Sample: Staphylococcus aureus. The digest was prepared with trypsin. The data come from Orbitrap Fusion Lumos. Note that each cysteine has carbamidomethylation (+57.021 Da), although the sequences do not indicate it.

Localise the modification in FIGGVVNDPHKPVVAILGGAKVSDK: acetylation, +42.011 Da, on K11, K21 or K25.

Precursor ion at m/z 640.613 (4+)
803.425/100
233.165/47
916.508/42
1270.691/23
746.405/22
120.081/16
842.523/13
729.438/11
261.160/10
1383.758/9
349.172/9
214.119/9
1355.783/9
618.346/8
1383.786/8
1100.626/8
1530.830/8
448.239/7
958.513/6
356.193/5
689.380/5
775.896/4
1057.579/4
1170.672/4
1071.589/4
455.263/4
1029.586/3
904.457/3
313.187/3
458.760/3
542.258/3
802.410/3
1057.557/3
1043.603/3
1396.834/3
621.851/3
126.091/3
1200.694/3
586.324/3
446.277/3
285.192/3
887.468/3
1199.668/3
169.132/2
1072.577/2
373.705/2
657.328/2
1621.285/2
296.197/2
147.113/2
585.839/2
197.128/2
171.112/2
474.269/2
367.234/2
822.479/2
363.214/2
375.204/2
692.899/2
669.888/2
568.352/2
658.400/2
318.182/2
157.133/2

K21 is the site: FIGGVVNDPHKPVVAILGGAK[Acetyl]VSDK. A modification at K21 accounts for y_1 at 147.113, y_3 at 349.172 and y_4 at 448.239, whereas one at K25 does not. The assignment to K21 agrees with y_7 at 746.405, y_8 at 803.425 and y_9 at 916.508, while the assignment to K11 does not.

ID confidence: probable
Interpreted peaks:
120.081 → imm(F)
126.091 → imm(K(ac)-NH3)
147.113 → y_1
169.132 → int. PV-CO
171.112 → int. IG
197.128 → int. PV
214.119 → int. VN
233.165 → a_2
261.160 → b_2
296.197 → int. PVV
313.187 → int. VVN
318.182 → b_3
349.172 → y_3
356.193 → int. GGAK[Acetyl]
363.214 → int. PHK
367.234 → int. PVVA
373.705 → y_7^2+
375.204 → b_4
446.277 → a_5
448.239 → y_4
458.760 → y_9^2+
474.269 → b_5
618.346 → y_5
658.400 → int. PHKPVV
689.380 → y_6
746.405 → y_7
802.410 → b_8
803.425 → y_8
822.479 → b_16^2+
916.508 → y_9
1029.586 → y_10
1100.626 → y_11
1530.830 → b_15